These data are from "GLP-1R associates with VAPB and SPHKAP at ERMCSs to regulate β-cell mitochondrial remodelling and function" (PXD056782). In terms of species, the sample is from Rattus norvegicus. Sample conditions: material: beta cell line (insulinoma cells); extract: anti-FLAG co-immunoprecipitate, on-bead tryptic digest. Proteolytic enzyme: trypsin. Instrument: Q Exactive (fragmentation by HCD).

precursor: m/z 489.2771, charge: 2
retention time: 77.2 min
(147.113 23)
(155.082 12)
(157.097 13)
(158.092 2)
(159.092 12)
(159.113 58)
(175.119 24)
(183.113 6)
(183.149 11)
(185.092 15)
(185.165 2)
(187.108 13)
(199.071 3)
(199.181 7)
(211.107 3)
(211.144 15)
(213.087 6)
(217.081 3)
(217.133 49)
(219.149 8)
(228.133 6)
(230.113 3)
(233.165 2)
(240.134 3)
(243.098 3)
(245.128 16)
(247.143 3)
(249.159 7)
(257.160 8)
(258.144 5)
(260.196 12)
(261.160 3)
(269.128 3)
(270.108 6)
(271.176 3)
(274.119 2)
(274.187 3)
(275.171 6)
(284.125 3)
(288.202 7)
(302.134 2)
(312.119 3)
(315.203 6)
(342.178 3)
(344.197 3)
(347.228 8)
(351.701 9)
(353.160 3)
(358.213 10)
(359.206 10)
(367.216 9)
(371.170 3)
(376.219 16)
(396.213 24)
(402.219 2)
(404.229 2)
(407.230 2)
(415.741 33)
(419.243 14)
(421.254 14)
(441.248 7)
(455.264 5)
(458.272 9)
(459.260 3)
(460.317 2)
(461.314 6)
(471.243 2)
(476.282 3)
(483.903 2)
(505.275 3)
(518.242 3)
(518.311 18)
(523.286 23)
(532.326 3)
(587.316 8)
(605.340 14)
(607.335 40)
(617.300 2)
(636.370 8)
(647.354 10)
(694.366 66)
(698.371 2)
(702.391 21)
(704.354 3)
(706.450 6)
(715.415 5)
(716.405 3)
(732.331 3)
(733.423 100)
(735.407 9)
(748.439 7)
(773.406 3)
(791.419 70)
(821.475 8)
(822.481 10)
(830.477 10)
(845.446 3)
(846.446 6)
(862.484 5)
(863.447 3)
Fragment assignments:
y1 147.113
y2 275.171
y3 376.219
y4 523.286
y5 636.370
y6 733.423
y6++ 367.216
y7 830.477
y7++ 415.741
b2 245.128
b3 342.178
b4 455.264
y2-H2O 257.160
y2-NH3 258.144
y4-H2O 505.275
y6-H2O 715.415
y7-NH3++ 407.230
a2 217.133
internal-PLF 358.213
internal-PLFT 459.260
internal-PLFTQ 587.316
Peptide call: FPPLFTQK [secure]
Molecular formula: C49H72N10O11
Theoretical neutral mass: 976.5382 Da
Precursor error: +1.5 ppm
Share of listed intensity explained: 32%
Cleavages seen: 7 of 7
Source protein: Eukaryotic translation initiation factor 2-alpha kinase 3 (Eif2ak3, Q9Z1Z1)
Location: 1031-1038
Precursor neutral mass: 976.540 Da